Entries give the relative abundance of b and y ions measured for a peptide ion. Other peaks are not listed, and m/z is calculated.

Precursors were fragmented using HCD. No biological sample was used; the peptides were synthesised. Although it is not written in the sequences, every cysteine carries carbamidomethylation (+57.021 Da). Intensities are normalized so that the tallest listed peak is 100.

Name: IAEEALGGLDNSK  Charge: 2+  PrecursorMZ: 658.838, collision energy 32
	147.113;2 (y1)
	185.128;39 (b2)
	234.145;5 (y2)
	314.171;19 (b3)
	348.188;14 (y3)
	402.217;1 (y8(2+))
	437.735;1 (y9(2+))
	443.214;8 (b4)
	463.215;14 (y4)
	514.251;14 (b5)
	576.299;6 (y5)
	627.335;1 (b6)
	633.320;21 (y6)
	684.356;1 (b7)
	690.342;100 (y7)
	741.378;1 (b8)
	803.426;47 (y8)
	874.463;36 (y9)
	1003.505;21 (y10)
	1132.548;20 (y11)
	1203.585;17 (y12)

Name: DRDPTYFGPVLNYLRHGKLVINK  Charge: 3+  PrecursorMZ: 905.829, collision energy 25
	147.113;18 (y1)
	261.156;100 (y2)
	272.135;19 (b2)
	374.240;57 (y3)
	387.162;79 (b3)
	473.308;29 (y4)
	586.392;14 (y5)
	904.460;24 (b15(2+))
	911.047;12 (y16(2+))
	952.416;14 (b8)
	972.989;16 (b16(2+))
	1065.548;13 (b18(2+))
	1122.090;17 (b19(2+))
	1165.163;43 (y20(2+))
	1171.624;45 (b20(2+))
	1228.166;26 (b21(2+))

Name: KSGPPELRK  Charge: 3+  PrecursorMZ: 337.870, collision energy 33
	147.113;16 (y1)
	273.156;24 (b3)
	303.214;9 (y2)
	321.700;17 (y5(2+))
	370.227;23 (y6(2+))
	416.298;43 (y3)
	545.341;28 (y4)
	642.393;100 (y5)

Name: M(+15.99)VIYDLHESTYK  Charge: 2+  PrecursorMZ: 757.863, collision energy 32
	147.113;15 (y1)
	247.111;100 (b2)
	310.176;14 (y2)
	360.195;98 (b3)
	382.682;1 (y6(2+))
	411.224;6 (y3)
	439.224;3 (y7(2+))
	496.738;5 (y8(2+))
	498.256;24 (y4)
	509.239;1 (b8(2+))
	523.258;2 (b4)
	552.755;1 (b9(2+))
	578.269;18 (y9(2+))
	627.298;29 (y5)
	634.812;26 (y10(2+))
	638.285;6 (b5)
	684.346;4 (y11(2+))
	751.370;2 (b6)
	764.357;43 (y6)
	877.441;37 (y7)
	888.428;3 (b7)
	992.468;44 (y8)
	1017.471;4 (b8)
	1104.503;6 (b9)
	1155.532;97 (y9)
	1205.551;1 (b10)
	1268.616;65 (y10)
	1367.684;5 (y11)

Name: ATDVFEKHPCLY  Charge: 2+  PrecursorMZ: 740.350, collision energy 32
	173.092;22 (b2)
	182.081;9 (y1)
	288.119;100 (b3)
	295.165;10 (y2)
	387.187;28 (b4)
	455.196;15 (y3)
	464.730;5 (b8(2+))
	513.256;3 (b9(2+))
	534.256;8 (b5)
	547.260;12 (y8(2+))
	552.249;95 (y4)
	593.271;31 (b10(2+))
	596.795;11 (y9(2+))
	649.814;9 (b11(2+))
	654.308;10 (y10(2+))
	663.298;8 (b6)
	689.308;24 (y5)
	704.832;7 (y11(2+))
	791.393;3 (b7)
	817.403;26 (y6)
	928.452;13 (b8)
	946.445;33 (y7)
	1025.505;2 (b9)
	1093.514;69 (y8)
	1185.536;2 (b10)
	1192.582;11 (y9)
	1307.609;16 (y10)

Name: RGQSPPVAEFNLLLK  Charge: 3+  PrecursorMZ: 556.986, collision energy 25
	147.113;7 (y1)
	215.114;2 (b4(2+))
	260.197;11 (y2)
	263.640;61 (b5(2+))
	312.167;81 (b6(2+))
	342.188;2 (b3)
	361.701;15 (b7(2+))
	373.281;7 (y3)
	374.242;4 (y6(2+))
	397.219;25 (b8(2+))
	429.220;52 (b4)
	438.763;2 (y7(2+))
	461.741;13 (b9(2+))
	474.282;9 (y8(2+))
	486.365;5 (y4)
	526.273;11 (b5)
	535.275;4 (b10(2+))
	572.342;4 (y10(2+))
	592.296;5 (b11(2+))
	600.408;15 (y5)
	620.869;18 (y11(2+))
	648.838;13 (b12(2+))
	705.380;5 (b13(2+))
	722.394;54 (b7)
	747.476;55 (y6)
	761.922;1 (b14(2+))
	793.432;20 (b8)
	876.519;47 (y7)
	922.474;12 (b9)
	947.556;100 (y8)
	1046.625;18 (y9)
	1143.677;16 (y10)
	1183.585;1 (b11)

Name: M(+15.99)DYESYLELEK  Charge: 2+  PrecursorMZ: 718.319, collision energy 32
	147.113;27 (y1)
	263.070;100 (b2)
	276.155;27 (y2)
	389.239;47 (y3)
	426.133;63 (b3)
	518.282;39 (y4)
	555.176;9 (b4)
	631.366;36 (y5)
	642.208;3 (b5)
	794.429;28 (y6)
	805.271;2 (b6)
	881.461;79 (y7)
	918.355;1 (b7)
	1010.504;57 (y8)
	1047.398;2 (b8)
	1173.567;33 (y9)
	1288.594;13 (y10)

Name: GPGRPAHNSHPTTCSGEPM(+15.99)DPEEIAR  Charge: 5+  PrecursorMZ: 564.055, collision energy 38
	155.081;4 (b2)
	175.119;14 (y1)
	246.156;8 (y2)
	337.180;6 (b7(2+))
	357.693;29 (y6(2+))
	359.240;15 (y3)
	368.204;7 (b4)
	394.202;4 (b8(2+))
	403.867;6 (b12(3+))
	437.550;3 (b13(3+))
	437.718;4 (b9(2+))
	488.283;36 (y4)
	490.893;5 (b14(3+))
	506.247;28 (b10(2+))
	537.250;8 (y9(2+))
	538.911;3 (b16(3+))
	554.773;8 (b11(2+))
	605.297;6 (b12(2+))
	617.325;32 (y5)
	655.821;10 (b13(2+))
	673.353;4 (b7)
	714.378;100 (y6)
	735.836;12 (b14(2+))
	779.352;7 (b15(2+))
	787.396;6 (b8)
	807.863;23 (b16(2+))
	829.405;21 (y7)
	872.384;11 (b17(2+))
	874.428;7 (b9)
	1011.487;25 (b10)

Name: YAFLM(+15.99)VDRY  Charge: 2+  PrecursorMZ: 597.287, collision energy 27
	182.081;87 (y1)
	235.108;90 (b2)
	338.182;14 (y2)
	350.160;6 (y5(2+))
	382.176;48 (b3)
	406.702;22 (y6(2+))
	453.209;24 (y3)
	480.236;67 (y7(2+))
	495.260;6 (b4)
	506.750;5 (b8(2+))
	515.755;8 (y8(2+))
	552.278;46 (y4)
	642.296;4 (b5)
	699.313;100 (y5)
	741.364;2 (b6)
	812.397;71 (y6)
	856.391;1 (b7)
	959.466;71 (y7)
	1030.503;24 (y8)

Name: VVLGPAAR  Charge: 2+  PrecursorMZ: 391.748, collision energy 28
	175.119;4 (y1)
	199.144;36 (b2)
	207.627;8 (y4(2+))
	292.679;4 (y6(2+))
	312.228;2 (b3)
	342.214;1 (y7(2+))
	414.246;12 (y4)
	471.267;43 (y5)
	584.352;100 (y6)
	683.420;6 (y7)

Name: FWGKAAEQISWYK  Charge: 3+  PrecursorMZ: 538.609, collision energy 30
	147.113;15 (y1)
	310.176;29 (y2)
	334.155;26 (b2)
	459.727;6 (b8(2+))
	496.255;16 (y3)
	583.287;56 (y4)
	612.325;11 (y10(2+))
	640.835;100 (y11(2+))
	661.346;5 (b6)
	696.372;27 (y5)
	733.875;52 (y12(2+))
	790.388;6 (b7)
	824.430;17 (y6)
	918.447;13 (b8)
	953.473;18 (y7)
	1024.510;23 (y8)
	1095.547;42 (y9)

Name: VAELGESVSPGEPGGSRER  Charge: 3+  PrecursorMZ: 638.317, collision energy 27
	171.113;22 (b2)
	175.119;6 (y1)
	300.155;33 (b3)
	379.699;6 (y7(2+))
	413.239;5 (b4)
	521.257;14 (y10(2+))
	564.773;27 (y11(2+))
	599.304;3 (b6)
	614.307;21 (y12(2+))
	657.823;42 (y13(2+))
	722.345;22 (y14(2+))
	750.856;100 (y15(2+))
	807.398;36 (y16(2+))
	871.919;31 (y17(2+))
	872.436;27 (b9)
	907.437;35 (y18(2+))